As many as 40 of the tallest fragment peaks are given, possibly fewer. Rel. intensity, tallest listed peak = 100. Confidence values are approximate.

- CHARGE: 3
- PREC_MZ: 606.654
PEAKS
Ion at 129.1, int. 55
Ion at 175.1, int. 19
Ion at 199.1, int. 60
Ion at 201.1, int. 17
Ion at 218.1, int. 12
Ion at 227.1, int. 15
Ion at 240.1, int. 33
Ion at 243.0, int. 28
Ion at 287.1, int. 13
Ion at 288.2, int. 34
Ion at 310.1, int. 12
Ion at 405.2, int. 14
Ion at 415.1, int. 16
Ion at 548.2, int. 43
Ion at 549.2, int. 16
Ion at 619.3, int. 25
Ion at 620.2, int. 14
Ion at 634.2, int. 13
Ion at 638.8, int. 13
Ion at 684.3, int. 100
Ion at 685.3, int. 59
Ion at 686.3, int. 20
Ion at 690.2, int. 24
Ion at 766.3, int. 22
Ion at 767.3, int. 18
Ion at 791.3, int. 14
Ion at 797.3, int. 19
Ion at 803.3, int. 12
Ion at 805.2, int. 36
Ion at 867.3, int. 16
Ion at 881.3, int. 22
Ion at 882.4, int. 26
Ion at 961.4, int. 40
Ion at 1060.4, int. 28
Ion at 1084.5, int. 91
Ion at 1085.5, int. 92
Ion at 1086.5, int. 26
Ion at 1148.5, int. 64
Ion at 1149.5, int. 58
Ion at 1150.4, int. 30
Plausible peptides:
- ILDAEKPLATM(+15.99)APFER	99%
Mods: oxidation on M11; Molecular formula: C81H132N20O25S; Cleavages seen: 9 of 15; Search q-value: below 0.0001; From protein: C-methyltransferase (Tery_2265, Q112T1); Measured neutral mass: 1816.940 Da; Order not shown by the fragments: D3-E5, P7-A9, F14-E15
Fragment ions: y1+ at 175.1, a2+ at 199.1, b2+ at 227.1, y2-NH3+ at 287.1, y5++ at 310.1, y4+ at 548.2, y4+ M+1 at 549.2, y5+ at 619.3, y11++ at 638.8, b13++ at 684.3, y6+ at 766.3, y7+ at 867.3, y10+ at 1148.5, y10+ M+1 at 1149.5

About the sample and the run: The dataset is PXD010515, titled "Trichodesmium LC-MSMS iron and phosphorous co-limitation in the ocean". This one is from Trichodesmium erythraeum IMS101. Sample conditions: strain: IMS101. Protease: trypsin. Tandem mass spectra were obtained on Orbitrap Fusion. Low-resolution MS/MS; allow 0.5 m/z on fragment masses.